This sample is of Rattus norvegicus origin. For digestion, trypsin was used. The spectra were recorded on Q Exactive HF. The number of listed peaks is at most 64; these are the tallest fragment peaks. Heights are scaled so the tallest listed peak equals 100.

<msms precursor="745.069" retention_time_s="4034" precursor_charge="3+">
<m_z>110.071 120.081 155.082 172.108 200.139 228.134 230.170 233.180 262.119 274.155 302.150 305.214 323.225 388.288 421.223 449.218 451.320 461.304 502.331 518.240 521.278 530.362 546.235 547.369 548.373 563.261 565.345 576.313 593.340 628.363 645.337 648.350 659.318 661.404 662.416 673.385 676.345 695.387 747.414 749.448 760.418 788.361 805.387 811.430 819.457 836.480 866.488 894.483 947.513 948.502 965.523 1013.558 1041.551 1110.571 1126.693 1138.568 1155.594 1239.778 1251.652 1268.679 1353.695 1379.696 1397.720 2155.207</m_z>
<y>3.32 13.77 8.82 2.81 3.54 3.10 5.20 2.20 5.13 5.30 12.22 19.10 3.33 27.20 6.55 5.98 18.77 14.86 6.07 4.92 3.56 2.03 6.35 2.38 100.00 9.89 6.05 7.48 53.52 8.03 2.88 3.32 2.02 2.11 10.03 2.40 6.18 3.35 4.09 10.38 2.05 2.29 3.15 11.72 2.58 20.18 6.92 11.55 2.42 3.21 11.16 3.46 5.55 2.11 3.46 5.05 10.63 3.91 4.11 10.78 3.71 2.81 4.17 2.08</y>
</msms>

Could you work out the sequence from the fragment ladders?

Neutral mass 2232.185 Da (precursor m/z 745.069, 3+).

With water plus a proton (19.018) as the starting point, the y ladder from the C-terminus reads:
y1 451.320: +432.302 = K(+304.21)
y2 548.373: +97.053 = P
y3 662.416: +114.043 = N
y4 749.448: +87.032 = S
y5 836.480: +87.032 = S
y6 965.523: +129.043 = E
MH+ minus the last y ion: 1267.67 = residues not identified by this step

Start at 1.007 (a proton) and follow the b series from the N-terminus:
b2 593.340: +592.333 = perhaps C(+57.02) + K(+304.21) (order unknown)
b4 747.414: +154.074 = perhaps G + P (order unknown)
b5 894.483: +147.069 = F
b6 1041.551: +147.068 = F
b7 1155.594: +114.043 = N
b8 1268.679: +113.085 = L/I
b9 1397.720: +129.041 = E

Reading, N- to C-terminus: [592.333][154.074]FFNLESSNPK(+304.21) (unresolved stretches are given as masses). Mass does not tell L from I, so L stands for either.

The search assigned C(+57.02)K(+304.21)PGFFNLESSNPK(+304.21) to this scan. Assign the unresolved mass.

592.333: C(+57.02)K(+304.21), 592.333 by calculation
154.074: PG, 154.074 by calculation
Its calculated mass is 2232.186 Da, and the precursor gives 2232.185.

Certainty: confident
Ions assigned: imm(F) = 120.081; internal-PG = 155.082; internal-NL-CO = 200.139; internal-NL = 228.134; internal-FN = 262.119; internal-PGF = 302.150; intact tag = 305.214; internal-PGFF = 449.218; y1 = 451.320; b6^2+ = 521.278; y2-H2O = 530.362; y2 = 548.373; internal-PGFFN = 563.261; a2 = 565.345; b2-NH3 = 576.313; b2 = 593.340; y3 = 662.416; internal-PGFFNL = 676.345; b4 = 747.414; y4 = 749.448; y5-NH3 = 819.457; y5 = 836.480; a5 = 866.488; b5 = 894.483; y6-H2O = 947.513; y6-NH3 = 948.502; y6 = 965.523; a6 = 1013.558; b6 = 1041.551; b7-NH3 = 1138.568; b7 = 1155.594; b8-NH3 = 1251.652; b8 = 1268.679; b9 = 1397.720